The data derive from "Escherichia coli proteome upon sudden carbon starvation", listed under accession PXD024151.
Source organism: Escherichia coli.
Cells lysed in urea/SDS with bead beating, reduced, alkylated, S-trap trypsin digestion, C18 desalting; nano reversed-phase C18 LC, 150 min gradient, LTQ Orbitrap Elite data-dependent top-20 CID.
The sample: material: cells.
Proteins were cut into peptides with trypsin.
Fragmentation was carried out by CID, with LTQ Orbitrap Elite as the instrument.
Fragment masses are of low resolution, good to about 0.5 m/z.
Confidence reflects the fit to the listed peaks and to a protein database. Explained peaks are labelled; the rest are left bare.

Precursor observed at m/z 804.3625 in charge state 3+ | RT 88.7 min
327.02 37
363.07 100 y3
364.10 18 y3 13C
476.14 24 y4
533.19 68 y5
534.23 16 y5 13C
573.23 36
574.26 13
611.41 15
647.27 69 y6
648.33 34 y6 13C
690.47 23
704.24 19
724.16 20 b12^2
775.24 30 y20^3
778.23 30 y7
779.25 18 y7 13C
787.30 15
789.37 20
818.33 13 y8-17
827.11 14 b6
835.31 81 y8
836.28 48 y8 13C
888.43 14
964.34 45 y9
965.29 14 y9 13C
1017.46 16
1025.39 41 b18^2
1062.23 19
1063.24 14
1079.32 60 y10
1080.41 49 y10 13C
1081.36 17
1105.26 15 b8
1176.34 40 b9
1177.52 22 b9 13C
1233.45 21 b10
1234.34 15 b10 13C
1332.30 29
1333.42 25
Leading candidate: SYQEYRDYAGVDEGMNGLSTR
Chance of being right: 0.99
Chemical formula: C101H151N29O38S
Calculated monoisotopic mass: 2410.0496 Da
Mass error: +6.7 ppm
Share of listed intensity explained: 74%
Bond coverage: 13 of 20
Protein match: Serine/threonine kinase YeaG (yeaG, P0ACY5)
Position in protein: 402-422
Measured neutral mass: 2410.066 Da